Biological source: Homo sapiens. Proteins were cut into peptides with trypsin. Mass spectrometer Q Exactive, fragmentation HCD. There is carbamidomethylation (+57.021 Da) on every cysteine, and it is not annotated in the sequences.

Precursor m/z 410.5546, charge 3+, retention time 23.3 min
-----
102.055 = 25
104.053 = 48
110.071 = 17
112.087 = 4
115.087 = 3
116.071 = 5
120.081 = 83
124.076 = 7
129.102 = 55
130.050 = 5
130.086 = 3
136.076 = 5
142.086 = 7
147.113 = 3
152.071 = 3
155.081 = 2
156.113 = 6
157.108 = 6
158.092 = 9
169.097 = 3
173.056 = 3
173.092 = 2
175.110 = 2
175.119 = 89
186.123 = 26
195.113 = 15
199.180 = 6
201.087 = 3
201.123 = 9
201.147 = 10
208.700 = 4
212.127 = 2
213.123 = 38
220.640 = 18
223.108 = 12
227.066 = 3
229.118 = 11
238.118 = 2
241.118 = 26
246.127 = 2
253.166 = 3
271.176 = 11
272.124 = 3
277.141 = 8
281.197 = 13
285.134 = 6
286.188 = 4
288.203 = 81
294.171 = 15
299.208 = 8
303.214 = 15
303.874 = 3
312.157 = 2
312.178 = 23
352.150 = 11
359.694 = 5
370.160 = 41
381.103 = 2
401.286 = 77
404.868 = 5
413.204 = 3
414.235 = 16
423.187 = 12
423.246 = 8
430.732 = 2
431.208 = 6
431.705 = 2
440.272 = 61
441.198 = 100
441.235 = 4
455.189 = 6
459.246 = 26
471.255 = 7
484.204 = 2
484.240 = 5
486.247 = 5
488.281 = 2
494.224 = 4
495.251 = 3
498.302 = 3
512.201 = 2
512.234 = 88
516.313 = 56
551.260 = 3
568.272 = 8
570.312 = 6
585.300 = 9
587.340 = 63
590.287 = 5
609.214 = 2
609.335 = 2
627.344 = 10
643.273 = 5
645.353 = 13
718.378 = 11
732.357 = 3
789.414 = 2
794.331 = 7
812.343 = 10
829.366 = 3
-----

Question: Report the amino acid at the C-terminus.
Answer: R, that is, arginine.

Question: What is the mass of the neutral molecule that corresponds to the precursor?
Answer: The m/z less the proton mass (1.00728), all multiplied by 3, is 1228.642 Da.

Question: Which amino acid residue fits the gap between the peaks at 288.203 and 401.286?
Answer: The residue matching the gap of 113.083 is leucine or isoleucine (L/I), residue mass 113.084.

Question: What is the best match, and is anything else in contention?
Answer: GKLDGNQ(deam)DLIR
ID confidence: 99%
Other contenders: none found

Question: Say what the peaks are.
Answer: 175.119 [y1]; 288.203 [y2]; 401.286 [y3]; 201.147 [y3 2+]; 516.313 [y4]; 645.353 [y5]; 186.123 [b2]; 299.208 [b3]; 414.235 [b4]; 471.255 [b5]; 585.300 [b6]; 829.366 [b8]; 157.108 [y1-H2O]; 158.092 [y1-NH3]; 271.176 [y2-NH3]; 498.302 [y4-H2O]; 627.344 [y5-H2O]; 169.097 [b2-NH3]; 281.197 [b3-H2O]; 568.272 [b6-NH3]; 812.343 [b8-NH3]; 112.087 [imm. R-NH3]